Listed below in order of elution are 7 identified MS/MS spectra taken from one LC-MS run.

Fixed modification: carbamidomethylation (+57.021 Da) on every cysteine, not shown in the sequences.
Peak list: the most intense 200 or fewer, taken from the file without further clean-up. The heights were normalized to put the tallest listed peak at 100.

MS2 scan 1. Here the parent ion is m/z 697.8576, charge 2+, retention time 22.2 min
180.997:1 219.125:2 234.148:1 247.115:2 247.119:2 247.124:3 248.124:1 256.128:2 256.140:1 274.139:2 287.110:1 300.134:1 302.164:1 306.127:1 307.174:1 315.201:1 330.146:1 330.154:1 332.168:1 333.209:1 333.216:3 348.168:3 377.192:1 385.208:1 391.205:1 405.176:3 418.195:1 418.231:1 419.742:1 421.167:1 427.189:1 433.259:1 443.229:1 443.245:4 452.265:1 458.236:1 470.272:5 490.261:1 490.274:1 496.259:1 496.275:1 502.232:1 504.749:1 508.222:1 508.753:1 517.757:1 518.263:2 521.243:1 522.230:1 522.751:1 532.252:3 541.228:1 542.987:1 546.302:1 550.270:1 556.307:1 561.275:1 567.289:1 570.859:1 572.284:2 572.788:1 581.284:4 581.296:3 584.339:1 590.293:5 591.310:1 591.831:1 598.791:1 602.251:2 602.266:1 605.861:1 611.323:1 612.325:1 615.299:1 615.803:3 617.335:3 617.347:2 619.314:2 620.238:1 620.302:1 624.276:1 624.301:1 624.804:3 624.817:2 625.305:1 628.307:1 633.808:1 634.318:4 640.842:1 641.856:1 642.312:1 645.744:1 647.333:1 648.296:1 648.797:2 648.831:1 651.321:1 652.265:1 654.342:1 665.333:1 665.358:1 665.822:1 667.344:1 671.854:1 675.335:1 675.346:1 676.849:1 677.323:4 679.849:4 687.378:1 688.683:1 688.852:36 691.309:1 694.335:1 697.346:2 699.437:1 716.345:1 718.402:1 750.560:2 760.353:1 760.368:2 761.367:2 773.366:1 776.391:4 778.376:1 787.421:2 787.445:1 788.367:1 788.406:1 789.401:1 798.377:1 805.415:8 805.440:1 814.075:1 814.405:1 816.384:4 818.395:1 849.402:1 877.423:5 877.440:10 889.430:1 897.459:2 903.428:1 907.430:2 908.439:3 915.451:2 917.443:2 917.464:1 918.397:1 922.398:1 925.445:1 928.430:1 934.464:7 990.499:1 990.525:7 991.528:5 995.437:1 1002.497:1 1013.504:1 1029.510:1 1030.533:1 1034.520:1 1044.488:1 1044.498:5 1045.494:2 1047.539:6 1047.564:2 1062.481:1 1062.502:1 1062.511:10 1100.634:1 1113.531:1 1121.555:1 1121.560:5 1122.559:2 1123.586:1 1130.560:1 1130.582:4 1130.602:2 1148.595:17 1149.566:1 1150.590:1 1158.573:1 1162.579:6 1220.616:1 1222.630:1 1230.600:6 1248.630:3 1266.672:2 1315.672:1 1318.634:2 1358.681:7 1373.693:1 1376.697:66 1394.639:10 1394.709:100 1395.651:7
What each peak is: 546.302 is y(4); 675.346 is y(5); 776.391 is y(6); 877.440 is y(7); 990.525 is y(8); 1121.560 is y(9); 561.275 is y(9)++; 1220.616 is y(10); 654.342 is y(11)++; 274.139 is b(3); 405.176 is b(4); 518.263 is b(5); 619.314 is b(6); 849.402 is b(8); 624.804 is b(11)++; 256.128 is b(3)-H2O; 1230.600 is b(11)-H2O; 615.803 is b(11)-H2O++; 688.852 is precursor-H2O++; 625.305 is b(11)++ M+1; 991.528 is y(8) M+1; 1122.559 is y(9) M+1
Sequence: SSVMITTEENRK
Match probability: 99%

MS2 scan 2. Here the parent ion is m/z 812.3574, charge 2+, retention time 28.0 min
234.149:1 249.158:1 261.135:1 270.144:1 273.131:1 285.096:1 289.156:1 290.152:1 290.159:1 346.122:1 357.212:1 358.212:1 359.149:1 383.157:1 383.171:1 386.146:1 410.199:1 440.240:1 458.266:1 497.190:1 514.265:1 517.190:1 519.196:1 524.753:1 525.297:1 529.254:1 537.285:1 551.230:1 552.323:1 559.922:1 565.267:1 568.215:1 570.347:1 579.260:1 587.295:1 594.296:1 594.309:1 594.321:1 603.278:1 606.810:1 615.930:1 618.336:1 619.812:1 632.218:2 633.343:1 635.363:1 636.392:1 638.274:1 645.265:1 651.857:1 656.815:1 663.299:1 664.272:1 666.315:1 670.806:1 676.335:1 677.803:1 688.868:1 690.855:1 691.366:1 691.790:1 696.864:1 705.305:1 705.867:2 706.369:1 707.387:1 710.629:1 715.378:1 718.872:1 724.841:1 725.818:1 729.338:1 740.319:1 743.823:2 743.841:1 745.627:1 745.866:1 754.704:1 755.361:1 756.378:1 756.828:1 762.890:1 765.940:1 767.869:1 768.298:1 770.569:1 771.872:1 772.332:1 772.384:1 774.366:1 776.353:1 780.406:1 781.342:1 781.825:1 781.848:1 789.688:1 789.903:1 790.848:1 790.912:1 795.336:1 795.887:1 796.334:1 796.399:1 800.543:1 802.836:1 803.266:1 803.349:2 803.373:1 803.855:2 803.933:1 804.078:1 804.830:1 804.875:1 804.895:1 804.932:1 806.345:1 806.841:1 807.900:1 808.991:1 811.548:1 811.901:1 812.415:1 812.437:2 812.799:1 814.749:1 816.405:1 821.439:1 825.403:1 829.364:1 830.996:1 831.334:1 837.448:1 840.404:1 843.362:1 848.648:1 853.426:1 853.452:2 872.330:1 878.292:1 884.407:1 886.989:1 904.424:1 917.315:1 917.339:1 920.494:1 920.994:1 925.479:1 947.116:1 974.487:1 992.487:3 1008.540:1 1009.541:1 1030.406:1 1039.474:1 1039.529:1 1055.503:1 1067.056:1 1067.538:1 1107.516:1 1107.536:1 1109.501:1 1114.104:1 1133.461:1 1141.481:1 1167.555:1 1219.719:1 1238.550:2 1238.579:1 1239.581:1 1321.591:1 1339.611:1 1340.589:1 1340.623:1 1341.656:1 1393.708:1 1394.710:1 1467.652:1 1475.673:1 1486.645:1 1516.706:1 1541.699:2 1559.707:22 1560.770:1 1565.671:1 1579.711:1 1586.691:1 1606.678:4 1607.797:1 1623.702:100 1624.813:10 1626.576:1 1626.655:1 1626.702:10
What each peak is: 289.156 is y(3); 537.285 is y(5); 594.309 is y(6); 707.387 is y(7); 821.439 is y(8); 992.487 is y(10); 1107.516 is y(11); 1238.550 is y(12); 1339.611 is y(13); 1486.645 is y(14); 743.823 is y(14)++; 386.146 is b(3); 517.190 is b(4); 632.218 is b(5); 803.266 is b(7); 917.315 is b(8); 1030.406 is b(9); 974.487 is y(10)-H2O; 1321.591 is y(13)-H2O; 568.215 is b(5)-CH4SO; 803.349 is precursor-H2O++; 1623.702 is precursor; 803.855 is precursor-H2O++ M+1; 1340.623 is y(13) M+1
Sequence: HM[Oxidation]TMDGNNLGFTGGR
Match probability: 90%

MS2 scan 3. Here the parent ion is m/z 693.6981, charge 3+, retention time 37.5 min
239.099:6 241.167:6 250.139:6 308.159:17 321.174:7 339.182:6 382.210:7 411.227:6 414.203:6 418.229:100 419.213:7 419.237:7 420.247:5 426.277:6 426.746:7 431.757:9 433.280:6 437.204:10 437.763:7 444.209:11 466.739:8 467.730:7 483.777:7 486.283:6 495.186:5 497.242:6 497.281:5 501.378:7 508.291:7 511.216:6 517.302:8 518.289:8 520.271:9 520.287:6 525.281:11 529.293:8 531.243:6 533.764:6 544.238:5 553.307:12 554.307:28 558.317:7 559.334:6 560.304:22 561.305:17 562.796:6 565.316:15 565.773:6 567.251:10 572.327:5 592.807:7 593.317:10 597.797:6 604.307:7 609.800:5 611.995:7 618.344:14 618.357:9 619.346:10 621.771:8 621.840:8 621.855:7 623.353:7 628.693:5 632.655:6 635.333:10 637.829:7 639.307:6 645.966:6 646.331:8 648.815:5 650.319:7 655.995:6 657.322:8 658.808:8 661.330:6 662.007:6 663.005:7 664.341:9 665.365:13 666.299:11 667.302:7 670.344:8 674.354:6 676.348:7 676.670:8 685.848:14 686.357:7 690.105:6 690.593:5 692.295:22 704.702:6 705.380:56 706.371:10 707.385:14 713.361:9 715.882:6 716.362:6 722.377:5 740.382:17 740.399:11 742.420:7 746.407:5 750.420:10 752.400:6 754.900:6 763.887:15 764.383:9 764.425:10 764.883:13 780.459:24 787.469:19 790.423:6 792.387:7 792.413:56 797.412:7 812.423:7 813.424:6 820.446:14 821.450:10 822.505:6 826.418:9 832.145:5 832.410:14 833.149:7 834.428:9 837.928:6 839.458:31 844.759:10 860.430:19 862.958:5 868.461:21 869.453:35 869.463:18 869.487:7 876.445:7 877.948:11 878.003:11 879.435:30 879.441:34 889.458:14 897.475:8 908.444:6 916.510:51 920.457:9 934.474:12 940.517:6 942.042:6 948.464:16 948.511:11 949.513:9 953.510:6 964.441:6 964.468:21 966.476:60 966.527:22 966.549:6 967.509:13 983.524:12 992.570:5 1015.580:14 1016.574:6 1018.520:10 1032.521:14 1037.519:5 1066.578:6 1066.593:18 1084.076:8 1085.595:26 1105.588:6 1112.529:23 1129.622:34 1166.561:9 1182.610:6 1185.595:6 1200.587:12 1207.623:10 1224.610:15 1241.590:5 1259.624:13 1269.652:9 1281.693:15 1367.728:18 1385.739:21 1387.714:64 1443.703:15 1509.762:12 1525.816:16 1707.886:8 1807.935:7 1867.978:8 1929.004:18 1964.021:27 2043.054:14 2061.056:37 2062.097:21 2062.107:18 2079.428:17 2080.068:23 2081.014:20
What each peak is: 321.174 is y(3); 418.229 is y(4); 517.302 is y(5); 618.344 is y(6); 705.380 is y(7); 792.413 is y(8); 879.441 is y(9); 966.476 is y(10); 650.319 is y(13)++; 763.887 is y(15)++; 877.948 is y(17)++; 1867.978 is y(18); 934.474 is y(18)++; 553.307 is b(5); 780.459 is b(7); 966.527 is b(9); 483.777 is b(9)++; 948.464 is y(10)-H2O; 1166.561 is y(12)-H2O; 1509.762 is y(15)-NH3; 308.159 is b(3)-NH3; 437.204 is b(4)-NH3; 948.511 is b(9)-H2O; 1182.610 is b(11)-H2O; 1269.652 is b(12)-H2O; 635.333 is b(12)-H2O++; 1443.703 is b(14)-H2O; 419.237 is y(4) M+1; 619.346 is y(6) M+1; 764.383 is y(15)++ M+1; 764.883 is y(15)++ M+2; 949.513 is b(9)-H2O M+1
Sequence: NPIEVKVDAFSSSSTVPSSK
Match probability: 99%

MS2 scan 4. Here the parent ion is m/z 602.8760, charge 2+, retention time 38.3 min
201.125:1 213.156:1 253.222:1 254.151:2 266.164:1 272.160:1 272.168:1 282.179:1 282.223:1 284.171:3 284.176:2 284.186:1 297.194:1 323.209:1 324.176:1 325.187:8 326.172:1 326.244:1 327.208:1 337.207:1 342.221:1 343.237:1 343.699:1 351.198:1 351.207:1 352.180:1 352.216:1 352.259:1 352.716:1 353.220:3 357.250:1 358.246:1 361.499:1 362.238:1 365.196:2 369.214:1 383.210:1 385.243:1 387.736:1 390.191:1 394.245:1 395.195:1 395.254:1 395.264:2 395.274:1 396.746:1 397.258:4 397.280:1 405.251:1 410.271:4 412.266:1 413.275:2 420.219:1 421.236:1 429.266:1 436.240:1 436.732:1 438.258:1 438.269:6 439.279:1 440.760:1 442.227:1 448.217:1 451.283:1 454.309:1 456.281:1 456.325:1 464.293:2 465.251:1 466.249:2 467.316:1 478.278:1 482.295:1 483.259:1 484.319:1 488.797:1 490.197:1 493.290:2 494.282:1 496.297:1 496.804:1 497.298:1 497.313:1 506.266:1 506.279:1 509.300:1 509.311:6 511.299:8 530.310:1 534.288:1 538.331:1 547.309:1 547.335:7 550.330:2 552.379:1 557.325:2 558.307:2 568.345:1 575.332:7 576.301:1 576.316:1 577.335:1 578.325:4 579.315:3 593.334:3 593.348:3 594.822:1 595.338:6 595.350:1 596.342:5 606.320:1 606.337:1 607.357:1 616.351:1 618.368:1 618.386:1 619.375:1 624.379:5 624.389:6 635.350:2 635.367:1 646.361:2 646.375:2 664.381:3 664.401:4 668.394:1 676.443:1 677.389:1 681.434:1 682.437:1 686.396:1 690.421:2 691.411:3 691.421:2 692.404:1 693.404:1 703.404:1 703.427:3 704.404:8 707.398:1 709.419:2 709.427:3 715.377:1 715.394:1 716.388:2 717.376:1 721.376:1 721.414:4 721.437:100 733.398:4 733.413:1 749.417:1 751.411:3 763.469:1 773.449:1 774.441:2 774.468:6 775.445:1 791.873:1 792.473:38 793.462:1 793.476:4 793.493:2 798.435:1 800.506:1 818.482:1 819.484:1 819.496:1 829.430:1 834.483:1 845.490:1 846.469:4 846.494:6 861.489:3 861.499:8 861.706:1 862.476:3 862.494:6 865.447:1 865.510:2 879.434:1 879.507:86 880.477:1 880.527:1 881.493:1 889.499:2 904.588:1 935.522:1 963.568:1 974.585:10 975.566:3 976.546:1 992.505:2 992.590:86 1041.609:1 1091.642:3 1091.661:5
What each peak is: 284.171 is y(2); 397.258 is y(3); 511.299 is y(4); 624.379 is y(5); 721.437 is y(6); 792.473 is y(7); 396.746 is y(7)++; 879.507 is y(8); 992.590 is y(9); 496.804 is y(9)++; 1091.661 is y(10); 326.244 is b(3); 413.275 is b(4); 484.319 is b(5); 266.164 is y(2)-H2O; 493.290 is y(4)-H2O; 607.357 is y(5)-NH3; 704.404 is y(6)-NH3; 861.499 is y(8)-H2O; 862.476 is y(8)-NH3; 974.585 is y(9)-H2O; 975.566 is y(9)-NH3; 395.264 is b(4)-H2O; 676.443 is b(7)-H2O; 1041.609 is b(10)-NH3; 201.125 is internal LS; 254.151 is internal LSA-H2O; 272.160 is internal LSA; 282.179 is internal APL; 325.187 is internal PLN; 365.196 is internal NIH; 369.214 is internal LSAP; 438.269 is internal PLNI; 478.278 is internal LNIH; 575.332 is internal PLNIH; 793.476 is y(7) M+1
Sequence: LVLSAPLNIHK
Match probability: 99%

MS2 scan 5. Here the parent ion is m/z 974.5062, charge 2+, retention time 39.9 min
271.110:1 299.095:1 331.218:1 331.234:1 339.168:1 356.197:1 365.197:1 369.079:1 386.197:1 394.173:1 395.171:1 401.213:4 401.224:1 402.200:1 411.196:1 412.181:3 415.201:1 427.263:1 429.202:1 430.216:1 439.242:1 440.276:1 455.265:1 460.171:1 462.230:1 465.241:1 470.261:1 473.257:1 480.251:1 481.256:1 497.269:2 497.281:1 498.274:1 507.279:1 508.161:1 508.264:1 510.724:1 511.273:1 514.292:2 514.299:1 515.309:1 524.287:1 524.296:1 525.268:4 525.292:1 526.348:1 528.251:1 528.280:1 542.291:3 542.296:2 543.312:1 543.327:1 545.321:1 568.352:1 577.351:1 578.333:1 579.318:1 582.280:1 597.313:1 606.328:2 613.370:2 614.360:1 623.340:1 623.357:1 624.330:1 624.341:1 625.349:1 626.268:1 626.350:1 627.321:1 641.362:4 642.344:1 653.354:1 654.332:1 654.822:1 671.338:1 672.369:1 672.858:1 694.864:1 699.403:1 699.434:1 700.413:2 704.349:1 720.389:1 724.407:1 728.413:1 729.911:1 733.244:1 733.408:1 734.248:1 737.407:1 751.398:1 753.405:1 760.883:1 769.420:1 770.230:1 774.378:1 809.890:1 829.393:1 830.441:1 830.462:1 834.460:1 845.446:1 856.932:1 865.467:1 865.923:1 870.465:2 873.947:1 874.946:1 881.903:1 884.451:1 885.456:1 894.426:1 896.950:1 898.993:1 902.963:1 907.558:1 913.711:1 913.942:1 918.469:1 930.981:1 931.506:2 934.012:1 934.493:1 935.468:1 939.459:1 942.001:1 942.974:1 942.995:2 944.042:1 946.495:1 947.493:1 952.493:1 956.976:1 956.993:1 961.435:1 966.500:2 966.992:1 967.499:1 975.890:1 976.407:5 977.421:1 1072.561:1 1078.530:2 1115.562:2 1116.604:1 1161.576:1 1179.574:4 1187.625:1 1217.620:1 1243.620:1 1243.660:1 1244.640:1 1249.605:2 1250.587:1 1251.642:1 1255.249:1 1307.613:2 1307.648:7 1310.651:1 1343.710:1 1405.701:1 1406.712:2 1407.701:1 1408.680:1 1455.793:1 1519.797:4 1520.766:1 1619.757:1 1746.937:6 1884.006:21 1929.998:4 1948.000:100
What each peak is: 331.234 is y(3); 543.312 is y(5); 699.403 is y(6); 830.462 is y(7); 931.506 is y(8); 1078.530 is y(9); 1179.574 is y(10); 1307.648 is y(12); 654.332 is y(12)++; 1406.712 is y(13); 1519.797 is y(14); 845.446 is y(16)++; 1746.937 is y(17); 930.981 is y(18)++; 429.202 is b(5); 542.291 is b(6); 641.362 is b(7); 769.420 is b(9); 870.465 is b(10); 1249.605 is b(13); 1405.701 is b(14); 865.923 is b(17)++; 1161.576 is y(10)-H2O; 694.864 is y(13)-H2O++; 1455.793 is y(14)-CH4SO; 865.467 is y(17)-NH3++; 898.993 is y(18)-CH4SO++; 299.095 is b(4)-NH3; 411.196 is b(5)-H2O; 412.181 is b(5)-NH3; 524.287 is b(6)-H2O; 525.268 is b(6)-NH3; 623.357 is b(7)-H2O; 624.330 is b(7)-NH3; 751.398 is b(9)-H2O; 856.932 is b(17)-H2O++; 401.213 is a(5); 514.299 is a(6); 613.370 is a(7); 1948.000 is precursor; 525.292 is b(6)-H2O M+1
Sequence: SNGGLLVGATM[Oxidation]TMRPDLAK
Match probability: 98%

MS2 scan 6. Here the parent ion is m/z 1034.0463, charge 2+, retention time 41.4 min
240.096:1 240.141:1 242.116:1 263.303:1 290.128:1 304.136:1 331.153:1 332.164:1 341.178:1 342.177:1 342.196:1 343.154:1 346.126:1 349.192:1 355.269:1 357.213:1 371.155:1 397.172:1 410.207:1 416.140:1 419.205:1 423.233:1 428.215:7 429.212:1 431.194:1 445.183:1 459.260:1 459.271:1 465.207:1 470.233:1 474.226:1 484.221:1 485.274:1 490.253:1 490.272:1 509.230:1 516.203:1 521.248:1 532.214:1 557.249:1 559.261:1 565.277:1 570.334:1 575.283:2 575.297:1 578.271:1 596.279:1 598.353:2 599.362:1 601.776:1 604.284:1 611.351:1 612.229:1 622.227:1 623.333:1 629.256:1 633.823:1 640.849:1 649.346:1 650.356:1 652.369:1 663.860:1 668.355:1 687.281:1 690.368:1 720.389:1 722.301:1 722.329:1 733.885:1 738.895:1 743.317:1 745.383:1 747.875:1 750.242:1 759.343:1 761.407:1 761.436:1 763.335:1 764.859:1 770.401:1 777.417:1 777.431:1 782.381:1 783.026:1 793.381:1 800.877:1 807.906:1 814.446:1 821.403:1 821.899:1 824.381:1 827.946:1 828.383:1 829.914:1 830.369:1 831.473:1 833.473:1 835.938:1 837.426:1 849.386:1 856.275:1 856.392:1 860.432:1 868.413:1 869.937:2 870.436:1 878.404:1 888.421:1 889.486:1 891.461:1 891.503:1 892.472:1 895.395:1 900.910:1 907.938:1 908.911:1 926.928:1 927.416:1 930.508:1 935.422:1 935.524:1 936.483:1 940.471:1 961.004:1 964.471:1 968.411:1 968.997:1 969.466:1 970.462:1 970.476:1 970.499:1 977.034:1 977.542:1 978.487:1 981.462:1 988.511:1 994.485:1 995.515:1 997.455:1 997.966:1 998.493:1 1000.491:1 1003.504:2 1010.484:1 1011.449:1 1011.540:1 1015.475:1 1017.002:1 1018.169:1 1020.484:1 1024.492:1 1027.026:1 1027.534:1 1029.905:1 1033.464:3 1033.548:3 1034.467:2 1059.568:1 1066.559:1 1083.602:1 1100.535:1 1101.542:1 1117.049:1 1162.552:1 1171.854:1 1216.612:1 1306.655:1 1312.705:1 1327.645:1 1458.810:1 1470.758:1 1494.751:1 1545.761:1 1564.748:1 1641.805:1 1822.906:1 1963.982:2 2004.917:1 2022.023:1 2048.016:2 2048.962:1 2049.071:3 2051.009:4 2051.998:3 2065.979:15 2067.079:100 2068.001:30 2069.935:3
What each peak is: 490.253 is y(4); 690.368 is y(6); 837.426 is y(7); 936.483 is y(8); 1306.655 is y(11); 357.213 is b(3); 485.274 is b(4); 598.353 is b(5); 761.407 is b(6); 889.486 is b(7); 1003.504 is b(8); 738.895 is b(12)++; 961.004 is b(16)++; 2067.079 is precursor; 599.362 is b(5) M+1
Sequence: DKIQLYQNQVFVTDEVK
Match probability: 90%

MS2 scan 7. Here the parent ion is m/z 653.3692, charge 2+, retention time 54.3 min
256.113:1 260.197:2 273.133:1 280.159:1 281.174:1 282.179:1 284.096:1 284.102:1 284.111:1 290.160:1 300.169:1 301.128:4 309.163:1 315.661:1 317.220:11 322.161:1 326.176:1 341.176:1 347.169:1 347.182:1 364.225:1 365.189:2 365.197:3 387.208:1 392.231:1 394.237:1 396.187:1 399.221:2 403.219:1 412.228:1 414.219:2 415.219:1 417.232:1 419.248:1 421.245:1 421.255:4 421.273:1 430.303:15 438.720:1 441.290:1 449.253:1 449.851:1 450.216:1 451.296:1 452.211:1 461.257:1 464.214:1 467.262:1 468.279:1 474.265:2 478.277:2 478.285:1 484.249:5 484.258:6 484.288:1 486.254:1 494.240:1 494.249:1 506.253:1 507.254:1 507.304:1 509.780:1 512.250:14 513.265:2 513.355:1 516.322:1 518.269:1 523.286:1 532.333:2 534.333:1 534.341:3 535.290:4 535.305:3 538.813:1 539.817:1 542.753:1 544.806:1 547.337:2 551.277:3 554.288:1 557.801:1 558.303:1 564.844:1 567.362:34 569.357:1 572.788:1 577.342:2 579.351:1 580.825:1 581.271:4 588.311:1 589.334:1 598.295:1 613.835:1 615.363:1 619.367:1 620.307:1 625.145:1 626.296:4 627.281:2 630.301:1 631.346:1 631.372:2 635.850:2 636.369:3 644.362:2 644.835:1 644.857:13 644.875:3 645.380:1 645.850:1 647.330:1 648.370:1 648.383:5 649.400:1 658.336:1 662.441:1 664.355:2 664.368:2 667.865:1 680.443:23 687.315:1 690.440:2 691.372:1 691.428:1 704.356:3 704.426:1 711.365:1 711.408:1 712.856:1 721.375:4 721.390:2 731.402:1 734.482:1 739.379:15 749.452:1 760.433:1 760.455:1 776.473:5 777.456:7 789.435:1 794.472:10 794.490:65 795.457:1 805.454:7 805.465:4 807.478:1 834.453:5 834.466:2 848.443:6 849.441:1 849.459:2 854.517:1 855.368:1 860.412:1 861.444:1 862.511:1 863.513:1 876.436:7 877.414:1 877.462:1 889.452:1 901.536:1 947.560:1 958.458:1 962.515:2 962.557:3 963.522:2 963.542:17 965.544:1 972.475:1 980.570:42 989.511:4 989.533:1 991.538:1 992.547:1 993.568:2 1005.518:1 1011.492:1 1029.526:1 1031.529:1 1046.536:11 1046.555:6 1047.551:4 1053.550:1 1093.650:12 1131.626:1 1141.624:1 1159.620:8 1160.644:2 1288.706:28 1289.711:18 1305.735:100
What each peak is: 260.197 is y(2); 317.220 is y(3); 430.303 is y(4); 567.362 is y(5); 680.443 is y(6); 794.490 is y(7); 980.570 is y(8); 1093.650 is y(9); 547.337 is y(9)++; 326.176 is b(3); 512.250 is b(4); 626.296 is b(5); 739.379 is b(6); 876.436 is b(7); 438.720 is b(7)++; 989.511 is b(8); 1046.536 is b(9); 1159.620 is b(10); 777.456 is y(7)-NH3; 963.542 is y(8)-NH3; 538.813 is y(9)-NH3++; 589.334 is y(10)-NH3++; 494.240 is b(4)-H2O; 721.375 is b(6)-H2O; 486.254 is b(8)-H2O++; 1029.526 is b(9)-NH3; 1141.624 is b(10)-H2O; 484.258 is a(4); 598.295 is a(5); 848.443 is a(7); 1131.626 is a(10); 644.362 is precursor-H2O++; 644.857 is precursor-NH3++; 1305.735 is precursor; 273.133 is internal WN-CO; 300.169 is internal LW; 301.128 is internal WN; 421.255 is internal LHLG; 478.277 is internal NLHL; 551.277 is internal WNLH; 849.441 is a(7) M+1
Sequence: [Gln->pyro-Glu]-QTLWNLHLGIK
Match probability: 99%

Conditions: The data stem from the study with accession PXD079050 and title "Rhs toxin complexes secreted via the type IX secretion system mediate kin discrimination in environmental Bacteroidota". The sample analysed here came from Chryseobacterium nematophagum. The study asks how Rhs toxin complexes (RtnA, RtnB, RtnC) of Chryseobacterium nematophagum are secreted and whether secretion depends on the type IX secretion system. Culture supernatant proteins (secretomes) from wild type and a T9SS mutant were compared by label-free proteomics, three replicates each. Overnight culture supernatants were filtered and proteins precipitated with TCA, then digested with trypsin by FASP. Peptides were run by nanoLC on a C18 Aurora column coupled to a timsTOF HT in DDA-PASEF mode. Conditions of this sample: material: culture supernatant (secreted proteins); genotype: wild type; time: overnight culture; extract: TCA precipitation. Digestion of the proteins employed trypsin. Acquisition was done on timsTOF HT.